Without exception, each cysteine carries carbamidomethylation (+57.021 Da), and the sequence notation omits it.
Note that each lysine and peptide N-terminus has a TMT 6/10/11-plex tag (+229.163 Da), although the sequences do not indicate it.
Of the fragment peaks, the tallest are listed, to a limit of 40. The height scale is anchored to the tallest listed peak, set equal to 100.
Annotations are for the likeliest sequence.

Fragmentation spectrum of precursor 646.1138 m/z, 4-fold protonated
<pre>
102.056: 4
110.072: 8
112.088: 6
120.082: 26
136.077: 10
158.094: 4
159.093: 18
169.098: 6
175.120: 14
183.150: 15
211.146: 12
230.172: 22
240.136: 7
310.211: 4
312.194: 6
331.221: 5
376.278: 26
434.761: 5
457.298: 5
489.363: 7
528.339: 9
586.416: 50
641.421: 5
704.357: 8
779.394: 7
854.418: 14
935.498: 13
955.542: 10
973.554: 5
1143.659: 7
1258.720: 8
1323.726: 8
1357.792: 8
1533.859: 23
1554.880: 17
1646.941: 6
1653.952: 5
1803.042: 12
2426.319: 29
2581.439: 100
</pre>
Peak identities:
175.120: y1
854.418: y7
1323.726: y11
1533.859: y13
1646.941: y14
1803.042: y15
331.221: b1
779.394: b4
935.498: b5
1258.720: b8
1357.792: b9
158.094: y1-NH3
1554.880: b11-NH3
2581.439: prec
310.211: internal PIV
112.088: Imm-R-NH3
120.082: Imm-F
136.077: Imm-Y
159.093: Imm-W
230.172: cleaved tag
Top hit: TWFDRLPIVITRPFNYTGR - probable, 90%
Formula: C119[13C]4H186N31[15N]O29 | Calculated mass: 2580.4168 Da | Matched intensity: 59% | Bonds covered: 8 of 18 | Stretches of unproven order: W2-D4, P7-I8, I10-R12, P13-G18

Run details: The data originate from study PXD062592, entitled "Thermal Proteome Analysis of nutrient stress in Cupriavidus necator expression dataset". This sample is of Cupriavidus necator H16 origin. Peptides were produced with trypsin as the protease. Acquisition instrument: Q Exactive. The software merged each recognised isotope cluster into one peak at charge 1.